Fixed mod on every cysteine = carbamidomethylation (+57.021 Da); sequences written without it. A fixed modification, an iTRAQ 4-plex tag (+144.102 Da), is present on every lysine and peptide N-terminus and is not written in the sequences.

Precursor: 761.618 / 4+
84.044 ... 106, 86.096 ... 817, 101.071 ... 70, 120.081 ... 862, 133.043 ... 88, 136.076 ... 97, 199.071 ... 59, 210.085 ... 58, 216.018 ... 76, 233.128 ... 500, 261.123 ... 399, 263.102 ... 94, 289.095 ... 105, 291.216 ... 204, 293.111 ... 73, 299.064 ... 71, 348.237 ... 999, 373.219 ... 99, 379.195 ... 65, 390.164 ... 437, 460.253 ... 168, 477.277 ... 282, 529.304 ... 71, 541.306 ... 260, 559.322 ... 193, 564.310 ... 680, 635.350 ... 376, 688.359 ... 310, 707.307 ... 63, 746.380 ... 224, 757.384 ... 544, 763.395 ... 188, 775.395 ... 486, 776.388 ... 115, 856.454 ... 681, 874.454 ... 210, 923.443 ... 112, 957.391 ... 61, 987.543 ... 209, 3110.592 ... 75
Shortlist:
  LDSVESVLPYEYTAFDFCQASEGK | 0.99
Modifications: only the fixed ones | Bonds covered: 14 of 23 | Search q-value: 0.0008 | Observed mass: 3042.443 Da
Fragment ions: {"348.237": "y2", "120.081": "immonium F", "86.096": "immonium L/I", "856.454": "b7-H2O", "564.310": "y4", "757.384": "b6-H2O", "233.128": "internal PY-CO", "775.395": "b6", "390.164": "internal PYE", "261.123": "internal PY", "635.350": "y5", "688.359": "b5", "477.277": "y3", "541.306": "b4-H2O", "746.380": "y6-NH3", "874.454": "b7", "987.543": "b8", "291.216": "y1", "559.322": "b4", "763.395": "y6", "460.253": "b3", "923.443": "y7", "84.044": "immonium E-H2O", "289.095": "internal CQ", "373.219": "b2", "136.076": "immonium Y", "263.102": "internal FD", "133.043": "immonium C(cam)", "293.111": "internal YE", "101.071": "immonium Q"}

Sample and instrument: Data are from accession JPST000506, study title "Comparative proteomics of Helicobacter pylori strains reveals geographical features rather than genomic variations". The sample: organism: Helicobacter pylori. Proteins were proteolysed with trypsin.